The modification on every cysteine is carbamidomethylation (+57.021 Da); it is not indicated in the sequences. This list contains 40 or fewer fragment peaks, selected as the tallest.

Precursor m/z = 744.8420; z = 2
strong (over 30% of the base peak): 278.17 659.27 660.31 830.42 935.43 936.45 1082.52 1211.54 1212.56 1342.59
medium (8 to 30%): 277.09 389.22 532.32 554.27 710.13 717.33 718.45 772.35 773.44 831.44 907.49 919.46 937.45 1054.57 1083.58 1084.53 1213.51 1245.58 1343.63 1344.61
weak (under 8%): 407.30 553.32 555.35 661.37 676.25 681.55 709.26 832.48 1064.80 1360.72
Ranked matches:
- SREGNDLYFEMK | 0.99
Modifications: none | Error: -1.4 ppm | Matched intensity: 83% | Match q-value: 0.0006 | From protein: ATP synthase subunit beta (atpD, Q601Z5) | Position in protein: 188-199 | Organism: Mesomycoplasma hyopneumoniae | Order not shown by the fragments: S1-R2, E3-D6
Peak identities: {"y2": 278.17, "y3-H2O": 389.22, "y3": 407.30, "y4": 554.27, "y4+i": 555.35, "b6": 659.27, "b6+i": 660.31, "y5": 717.33, "y5+i": 718.45, "b7": 772.35, "b7+i": 773.44, "y6": 830.42, "y6+i": 831.44, "a8": 907.49, "b8": 935.43, "b8+i": 936.45, "a9": 1054.57, "b9": 1082.52, "b9+i": 1083.58, "b10": 1211.54, "b10+i": 1212.56, "y10": 1245.58, "b11": 1342.59, "b11+i": 1343.63}

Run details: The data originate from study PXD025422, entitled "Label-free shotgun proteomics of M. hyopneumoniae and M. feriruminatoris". Organisms in this study: Mesomycoplasma hyopneumoniae 232 and Mycoplasma feriruminatoris. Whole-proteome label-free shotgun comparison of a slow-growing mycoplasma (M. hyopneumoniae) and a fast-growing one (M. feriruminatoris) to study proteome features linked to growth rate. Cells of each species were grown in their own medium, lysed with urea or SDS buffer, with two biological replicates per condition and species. The sample: strain: 232; material: cells; medium: Hayflick medium without glucose with 0.5% sodium pyruvate; time: 48 h growth. Enzymatic digestion was performed using trypsin. MS instrument: LTQ Orbitrap Velos | fragmentation: CID. Fragments were measured at unit resolution, so match them within 0.5 m/z.